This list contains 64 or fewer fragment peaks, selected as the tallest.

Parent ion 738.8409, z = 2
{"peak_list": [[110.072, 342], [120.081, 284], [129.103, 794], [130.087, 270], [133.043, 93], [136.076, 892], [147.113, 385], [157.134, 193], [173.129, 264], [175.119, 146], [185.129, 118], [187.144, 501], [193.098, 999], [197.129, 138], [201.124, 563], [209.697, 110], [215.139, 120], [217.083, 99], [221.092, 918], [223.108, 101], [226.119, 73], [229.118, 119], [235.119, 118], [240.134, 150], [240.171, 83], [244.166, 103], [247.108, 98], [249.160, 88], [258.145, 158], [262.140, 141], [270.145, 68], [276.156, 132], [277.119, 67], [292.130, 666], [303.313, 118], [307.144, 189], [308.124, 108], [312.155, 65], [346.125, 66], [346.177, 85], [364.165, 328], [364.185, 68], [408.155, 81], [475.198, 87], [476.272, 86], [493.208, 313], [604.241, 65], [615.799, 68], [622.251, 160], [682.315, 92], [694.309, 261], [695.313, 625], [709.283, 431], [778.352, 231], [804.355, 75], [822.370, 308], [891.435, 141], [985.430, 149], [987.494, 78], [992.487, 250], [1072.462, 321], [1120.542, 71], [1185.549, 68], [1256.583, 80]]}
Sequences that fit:
#1 GYALSYLSEEGC[Carbamidomethyl]K (prob. 99%)
Modified residues: carbamidomethylation on C12
Precursor error: +4.7 ppm
Matched intensity: 63%
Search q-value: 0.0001
Protein match: SH2 domain-containing protein 4A (Sh2d4a, Q9D7V1)
Neutral mass: 1475.667 Da
Residues whose order the peaks leave open: G1-Y2
Fragment ions:
129.103	y1-H2O
130.087	y1-NH3
133.043	imm C(cam)
136.076	imm Y
147.113	y1
157.134	AL-CO internal
173.129	LS-CO internal
185.129	AL internal
193.098	a2
201.124	LS internal
217.083	SE internal
221.092	b2
292.130	b3
307.144	y2
346.125	SEE internal
346.177	LSY-H2O internal
364.165	y3
364.185	LSY internal
475.198	y4-H2O
493.208	y4
604.241	y5-H2O
622.251	y5
709.283	y6
804.355	y7-H2O
822.370	y7
985.430	y8
1072.462	y9
1185.549	y10
1256.583	y11

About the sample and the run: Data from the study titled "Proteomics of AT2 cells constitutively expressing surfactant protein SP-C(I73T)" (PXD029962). Taxon: Mus musculus. Protease used: trypsin. Peptides were fragmented with HCD and the spectra were recorded on Q Exactive HF.